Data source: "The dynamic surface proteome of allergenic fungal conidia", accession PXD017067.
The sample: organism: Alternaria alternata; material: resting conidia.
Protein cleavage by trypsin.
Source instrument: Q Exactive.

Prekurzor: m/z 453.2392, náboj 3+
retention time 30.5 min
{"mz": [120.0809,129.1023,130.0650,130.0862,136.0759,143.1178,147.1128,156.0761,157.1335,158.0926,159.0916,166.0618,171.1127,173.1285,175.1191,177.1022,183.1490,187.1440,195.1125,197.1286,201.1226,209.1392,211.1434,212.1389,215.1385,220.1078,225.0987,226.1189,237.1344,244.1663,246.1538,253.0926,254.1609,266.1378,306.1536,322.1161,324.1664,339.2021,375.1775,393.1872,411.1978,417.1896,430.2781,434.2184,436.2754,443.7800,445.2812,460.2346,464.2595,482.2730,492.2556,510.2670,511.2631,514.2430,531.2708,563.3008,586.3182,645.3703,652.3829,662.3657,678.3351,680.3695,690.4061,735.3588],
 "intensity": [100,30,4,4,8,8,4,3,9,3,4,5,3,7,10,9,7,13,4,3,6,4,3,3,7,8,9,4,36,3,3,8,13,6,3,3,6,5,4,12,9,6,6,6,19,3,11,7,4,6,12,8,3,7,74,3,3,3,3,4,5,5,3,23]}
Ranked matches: {"VHSSVLGFPRMGA": 0.99}
PTMs: none
Chemical formula: C60H96N18O16S
Monoisotopic mass: 1356.6972 Da
Precursor error: -1.1 ppm
Cleavages seen: 8 of 12
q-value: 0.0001
Protein match: 5-methyltetrahydropteroyltriglutamate--homocysteine S-methyltransferase (AA0117_g12034, A0A177D4N8)
Position in protein: 2-14
Specificity: one end was not made by the enzyme
Matched peaks:
imm F	120.08
LG-CO internal	143.12
LG internal	171.11
a2+	209.14
HS internal	225.10
b2+	237.13
PR internal	254.16
y5++	266.14
b3-H2O+	306.15
b3+	324.17
b4-H2O+	393.19
b4+	411.20
y4-NH3+	417.19
y4+	434.22
a5+	482.27
b5-H2O+	492.26
b5+	510.27
y5-NH3+	514.24
y5+	531.27
b7-H2O+	662.37
y6+	678.34
b7+	680.37
y7+	735.36